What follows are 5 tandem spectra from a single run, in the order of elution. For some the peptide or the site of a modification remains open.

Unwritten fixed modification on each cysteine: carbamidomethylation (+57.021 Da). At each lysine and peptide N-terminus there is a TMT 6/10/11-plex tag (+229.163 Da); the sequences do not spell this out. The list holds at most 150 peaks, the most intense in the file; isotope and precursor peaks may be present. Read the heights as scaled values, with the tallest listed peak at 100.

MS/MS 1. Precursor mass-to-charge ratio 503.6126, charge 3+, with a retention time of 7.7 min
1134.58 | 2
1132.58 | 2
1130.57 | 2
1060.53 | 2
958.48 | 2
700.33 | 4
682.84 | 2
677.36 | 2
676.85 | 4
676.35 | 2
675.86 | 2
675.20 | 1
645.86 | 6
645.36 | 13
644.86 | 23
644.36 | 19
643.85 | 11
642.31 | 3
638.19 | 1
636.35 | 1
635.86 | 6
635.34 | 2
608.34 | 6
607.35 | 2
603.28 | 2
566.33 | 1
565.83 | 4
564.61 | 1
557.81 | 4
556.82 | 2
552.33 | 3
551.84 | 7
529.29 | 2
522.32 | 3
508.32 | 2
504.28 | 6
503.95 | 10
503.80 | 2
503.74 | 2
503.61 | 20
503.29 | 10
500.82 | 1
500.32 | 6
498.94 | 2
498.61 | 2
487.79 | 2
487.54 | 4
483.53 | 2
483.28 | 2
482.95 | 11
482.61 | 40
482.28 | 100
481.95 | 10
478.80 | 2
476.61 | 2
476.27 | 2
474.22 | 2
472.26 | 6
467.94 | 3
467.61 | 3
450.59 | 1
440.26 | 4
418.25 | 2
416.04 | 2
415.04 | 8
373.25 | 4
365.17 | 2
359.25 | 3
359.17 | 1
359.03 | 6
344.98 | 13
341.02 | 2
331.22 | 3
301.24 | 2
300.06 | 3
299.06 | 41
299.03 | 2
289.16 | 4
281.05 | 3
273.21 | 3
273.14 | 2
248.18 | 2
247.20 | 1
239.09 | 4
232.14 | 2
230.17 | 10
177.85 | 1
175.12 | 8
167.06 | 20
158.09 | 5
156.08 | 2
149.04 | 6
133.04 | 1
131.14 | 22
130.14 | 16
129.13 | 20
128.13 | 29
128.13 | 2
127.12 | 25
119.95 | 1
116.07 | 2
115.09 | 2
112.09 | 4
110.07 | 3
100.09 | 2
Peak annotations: 112.09 -> immonium R-NH3, 127.12 -> reporter ion, 128.13 -> reporter ion, 128.13 -> reporter ion, 129.13 -> reporter ion, 130.14 -> reporter ion, 131.14 -> reporter ion, 158.09 -> y1-NH3, 175.12 -> y1, 230.17 -> intact tag, 232.14 -> y2, 331.22 -> b1, 373.25 -> b3++, 478.80 -> b6++, 482.28 -> p-CH4SO+++, 482.61 -> p-CH4SO+++ iso1, 482.95 -> p-CH4SO+++ iso2, 503.61 -> p+++, 503.95 -> p+++ iso1, 504.28 -> p+++ iso2, 522.32 -> b7++, 556.82 -> b8-H2O++, 565.83 -> b8++, 566.33 -> b8++ iso1, 700.33 -> y8-CH4SO
Peptide: TGKPGGSSM[Oxidation]GR (65%)
Observed mass: 1507.816 Da

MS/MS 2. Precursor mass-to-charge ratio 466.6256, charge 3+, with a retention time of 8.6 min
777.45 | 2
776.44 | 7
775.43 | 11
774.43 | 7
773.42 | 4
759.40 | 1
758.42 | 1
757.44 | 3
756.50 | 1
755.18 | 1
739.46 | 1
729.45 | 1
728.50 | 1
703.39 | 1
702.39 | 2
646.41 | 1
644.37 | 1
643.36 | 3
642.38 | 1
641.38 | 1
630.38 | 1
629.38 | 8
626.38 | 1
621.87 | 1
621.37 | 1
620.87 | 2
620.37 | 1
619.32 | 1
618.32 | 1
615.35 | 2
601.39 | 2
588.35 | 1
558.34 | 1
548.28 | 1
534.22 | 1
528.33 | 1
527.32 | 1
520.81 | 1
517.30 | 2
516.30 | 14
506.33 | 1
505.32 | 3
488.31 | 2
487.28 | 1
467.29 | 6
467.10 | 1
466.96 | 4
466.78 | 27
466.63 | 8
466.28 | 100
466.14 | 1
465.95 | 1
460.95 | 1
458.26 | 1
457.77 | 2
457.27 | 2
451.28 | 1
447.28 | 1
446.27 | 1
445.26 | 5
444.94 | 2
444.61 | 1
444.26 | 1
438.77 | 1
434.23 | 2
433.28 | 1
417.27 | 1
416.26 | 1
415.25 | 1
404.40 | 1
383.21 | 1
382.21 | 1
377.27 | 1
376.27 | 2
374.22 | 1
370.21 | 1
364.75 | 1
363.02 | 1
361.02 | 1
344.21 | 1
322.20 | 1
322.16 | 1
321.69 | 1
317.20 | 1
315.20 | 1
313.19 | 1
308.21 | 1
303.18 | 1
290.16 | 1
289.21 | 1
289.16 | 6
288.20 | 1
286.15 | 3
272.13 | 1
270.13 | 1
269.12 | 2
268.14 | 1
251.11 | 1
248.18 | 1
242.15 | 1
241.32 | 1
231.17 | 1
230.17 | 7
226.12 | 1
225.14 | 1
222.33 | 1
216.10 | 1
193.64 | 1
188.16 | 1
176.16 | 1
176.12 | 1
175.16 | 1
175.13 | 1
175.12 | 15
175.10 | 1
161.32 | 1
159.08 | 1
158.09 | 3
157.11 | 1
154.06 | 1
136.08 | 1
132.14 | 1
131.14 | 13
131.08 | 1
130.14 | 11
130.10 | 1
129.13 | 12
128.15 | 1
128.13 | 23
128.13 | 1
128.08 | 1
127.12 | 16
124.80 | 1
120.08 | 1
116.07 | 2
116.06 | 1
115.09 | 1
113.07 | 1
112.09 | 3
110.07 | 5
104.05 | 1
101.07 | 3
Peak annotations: 110.07 -> immonium H, 112.09 -> immonium R-NH3, 127.12 -> reporter ion, 128.13 -> reporter ion, 128.13 -> reporter ion, 129.13 -> reporter ion, 130.14 -> reporter ion, 131.14 -> reporter ion, 132.14 -> reporter ion iso1, 193.64 -> b1++, 230.17 -> intact tag, 231.17 -> intact tag iso1, 321.69 -> y3++, 322.20 -> b4++, 376.27 -> y1, 377.27 -> y1 iso1, 438.77 -> b6-NH3++, 447.28 -> b6++, 460.95 -> p-NH3+++, 466.63 -> p+++, 466.96 -> p+++ iso1, 505.32 -> y2, 527.32 -> b3-NH3, 626.38 -> b4-NH3, 642.38 -> y3, 728.50 -> a5, 739.46 -> b5-NH3, 756.50 -> b5
Peptide: RTGVIHEK (40%)
Observed mass: 1396.855 Da

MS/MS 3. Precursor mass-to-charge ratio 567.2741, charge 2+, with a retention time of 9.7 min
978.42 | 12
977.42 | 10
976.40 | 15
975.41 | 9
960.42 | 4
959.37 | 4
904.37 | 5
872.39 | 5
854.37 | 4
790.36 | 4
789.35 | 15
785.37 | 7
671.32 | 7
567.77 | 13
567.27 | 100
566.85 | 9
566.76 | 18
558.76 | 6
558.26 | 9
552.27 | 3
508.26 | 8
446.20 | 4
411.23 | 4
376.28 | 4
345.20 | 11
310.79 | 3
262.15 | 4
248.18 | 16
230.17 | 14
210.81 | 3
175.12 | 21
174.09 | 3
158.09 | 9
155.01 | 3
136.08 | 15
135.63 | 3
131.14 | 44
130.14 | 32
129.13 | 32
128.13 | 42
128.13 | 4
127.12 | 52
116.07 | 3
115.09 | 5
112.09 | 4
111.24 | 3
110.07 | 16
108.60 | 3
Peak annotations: 112.09 -> immonium R-NH3, 127.12 -> reporter ion, 128.13 -> reporter ion, 128.13 -> reporter ion, 129.13 -> reporter ion, 130.14 -> reporter ion, 131.14 -> reporter ion, 136.08 -> immonium Y, 158.09 -> y1-NH3, 175.12 -> y1, 230.17 -> intact tag, 262.15 -> y2, 345.20 -> b1, 446.20 -> y4-NH3, 508.26 -> b2, 558.26 -> p-H2O++, 558.76 -> p-H2O++ iso1, 567.27 -> p++, 567.77 -> p++ iso1, 671.32 -> b3, 785.37 -> b4, 789.35 -> y6, 790.36 -> y6 iso1, 854.37 -> b5-H2O, 872.39 -> b5
Peptide: DYYNSSR (90%)
Precursor error: -1.4 ppm; Observed mass: 1132.534 Da

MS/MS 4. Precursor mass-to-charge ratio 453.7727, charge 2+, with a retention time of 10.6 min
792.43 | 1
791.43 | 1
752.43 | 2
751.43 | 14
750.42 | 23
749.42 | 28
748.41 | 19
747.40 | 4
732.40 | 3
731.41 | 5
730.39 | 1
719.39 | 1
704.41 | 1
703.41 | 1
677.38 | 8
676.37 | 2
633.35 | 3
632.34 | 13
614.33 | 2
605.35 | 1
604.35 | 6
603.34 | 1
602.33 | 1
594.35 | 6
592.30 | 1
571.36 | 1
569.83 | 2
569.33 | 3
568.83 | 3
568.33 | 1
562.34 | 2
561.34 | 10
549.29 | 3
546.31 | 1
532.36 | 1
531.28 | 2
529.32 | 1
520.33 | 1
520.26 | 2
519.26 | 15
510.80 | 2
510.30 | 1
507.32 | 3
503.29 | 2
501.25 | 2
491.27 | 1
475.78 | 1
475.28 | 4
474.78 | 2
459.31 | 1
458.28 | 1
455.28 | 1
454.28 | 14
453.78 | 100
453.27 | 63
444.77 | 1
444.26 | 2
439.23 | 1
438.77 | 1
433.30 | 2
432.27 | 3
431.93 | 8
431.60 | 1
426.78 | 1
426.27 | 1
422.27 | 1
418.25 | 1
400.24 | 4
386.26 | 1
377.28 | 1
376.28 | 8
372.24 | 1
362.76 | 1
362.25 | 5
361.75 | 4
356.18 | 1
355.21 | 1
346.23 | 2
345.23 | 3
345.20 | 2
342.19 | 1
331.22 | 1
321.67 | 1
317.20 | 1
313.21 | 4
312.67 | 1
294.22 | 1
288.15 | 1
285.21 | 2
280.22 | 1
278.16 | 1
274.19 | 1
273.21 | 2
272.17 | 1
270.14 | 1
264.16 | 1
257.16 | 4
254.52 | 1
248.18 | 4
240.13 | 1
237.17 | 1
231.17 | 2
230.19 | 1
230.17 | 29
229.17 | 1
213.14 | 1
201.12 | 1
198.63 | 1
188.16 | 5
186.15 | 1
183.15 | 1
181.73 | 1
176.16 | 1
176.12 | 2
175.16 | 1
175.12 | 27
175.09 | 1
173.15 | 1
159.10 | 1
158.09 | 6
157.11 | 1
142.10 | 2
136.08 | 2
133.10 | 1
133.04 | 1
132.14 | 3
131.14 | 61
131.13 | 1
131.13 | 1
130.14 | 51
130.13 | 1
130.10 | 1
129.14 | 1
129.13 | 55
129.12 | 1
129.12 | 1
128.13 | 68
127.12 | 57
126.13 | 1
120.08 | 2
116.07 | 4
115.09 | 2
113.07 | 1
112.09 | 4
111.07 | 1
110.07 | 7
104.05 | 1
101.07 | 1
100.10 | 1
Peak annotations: none made
Peptide: unassigned
Observed mass: 905.531 Da

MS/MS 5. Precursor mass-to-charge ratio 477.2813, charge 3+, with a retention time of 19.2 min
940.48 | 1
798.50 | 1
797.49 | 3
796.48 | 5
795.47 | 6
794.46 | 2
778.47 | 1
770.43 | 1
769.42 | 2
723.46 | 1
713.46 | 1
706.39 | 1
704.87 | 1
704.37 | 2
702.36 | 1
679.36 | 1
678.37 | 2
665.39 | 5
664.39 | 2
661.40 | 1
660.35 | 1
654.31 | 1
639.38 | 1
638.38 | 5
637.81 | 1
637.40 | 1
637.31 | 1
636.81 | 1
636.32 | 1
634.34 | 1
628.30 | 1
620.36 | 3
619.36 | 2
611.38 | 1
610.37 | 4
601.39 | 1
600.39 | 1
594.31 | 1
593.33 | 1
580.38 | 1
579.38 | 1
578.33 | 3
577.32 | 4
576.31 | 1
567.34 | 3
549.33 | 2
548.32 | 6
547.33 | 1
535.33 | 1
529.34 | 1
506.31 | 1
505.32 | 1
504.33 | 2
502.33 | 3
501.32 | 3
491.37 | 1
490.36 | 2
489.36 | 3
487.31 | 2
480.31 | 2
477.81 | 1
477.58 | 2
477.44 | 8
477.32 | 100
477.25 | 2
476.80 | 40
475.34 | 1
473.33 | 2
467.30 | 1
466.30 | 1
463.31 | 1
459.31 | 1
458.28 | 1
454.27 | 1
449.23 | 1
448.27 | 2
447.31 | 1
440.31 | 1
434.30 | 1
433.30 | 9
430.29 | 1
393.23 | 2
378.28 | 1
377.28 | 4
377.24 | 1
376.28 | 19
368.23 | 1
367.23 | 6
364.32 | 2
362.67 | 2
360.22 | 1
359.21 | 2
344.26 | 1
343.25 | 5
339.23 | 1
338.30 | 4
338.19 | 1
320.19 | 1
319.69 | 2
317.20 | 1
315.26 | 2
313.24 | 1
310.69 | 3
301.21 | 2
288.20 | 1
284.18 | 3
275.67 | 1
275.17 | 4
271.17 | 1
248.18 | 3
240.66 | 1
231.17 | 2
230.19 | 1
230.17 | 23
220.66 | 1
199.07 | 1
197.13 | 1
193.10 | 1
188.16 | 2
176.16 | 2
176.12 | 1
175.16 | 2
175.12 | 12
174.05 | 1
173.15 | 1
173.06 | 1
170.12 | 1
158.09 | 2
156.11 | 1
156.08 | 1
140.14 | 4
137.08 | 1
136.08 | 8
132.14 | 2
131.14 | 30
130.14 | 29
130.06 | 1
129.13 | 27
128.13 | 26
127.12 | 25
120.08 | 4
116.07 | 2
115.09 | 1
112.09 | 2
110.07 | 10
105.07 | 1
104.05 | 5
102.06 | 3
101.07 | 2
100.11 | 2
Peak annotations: 104.05 -> immonium M, 110.07 -> immonium H, 127.12 -> reporter ion, 128.13 -> reporter ion, 129.13 -> reporter ion, 130.14 -> reporter ion, 131.14 -> reporter ion, 132.14 -> reporter ion iso1, 230.17 -> intact tag, 231.17 -> intact tag iso1, 240.66 -> b2++, 275.17 -> b3-H2O++, 275.67 -> b3-H2O++ iso1, 284.18 -> b3++, 310.69 -> b4-H2O++, 319.69 -> b4++, 320.19 -> b4++ iso1, 339.23 -> a1, 367.23 -> b1, 368.23 -> b1 iso1, 376.28 -> y1, 377.28 -> y1 iso1, 378.28 -> y1 iso2, 433.30 -> y2, 434.30 -> y2 iso1, 480.31 -> b2, 548.32 -> y3, 549.33 -> y3 iso1, 567.34 -> b3, 638.38 -> b4, 661.40 -> y4, 769.42 -> b5
Peptide: HLSAMLDGK (85%)
Precursor error: +3.9 ppm; Observed mass: 1428.822 Da

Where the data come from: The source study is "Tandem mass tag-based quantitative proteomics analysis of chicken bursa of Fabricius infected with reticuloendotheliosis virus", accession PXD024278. Species: Gallus gallus. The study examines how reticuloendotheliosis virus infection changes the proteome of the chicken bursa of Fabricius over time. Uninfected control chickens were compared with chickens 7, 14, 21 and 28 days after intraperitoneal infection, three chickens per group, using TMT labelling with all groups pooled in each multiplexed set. Sample details: strain: specific-pathogen-free chicken; material: bursa of Fabricius; fraction: 8. Proteins were proteolysed with trypsin. The instrument was Q Exactive Plus, and the fragmentation method was HCD.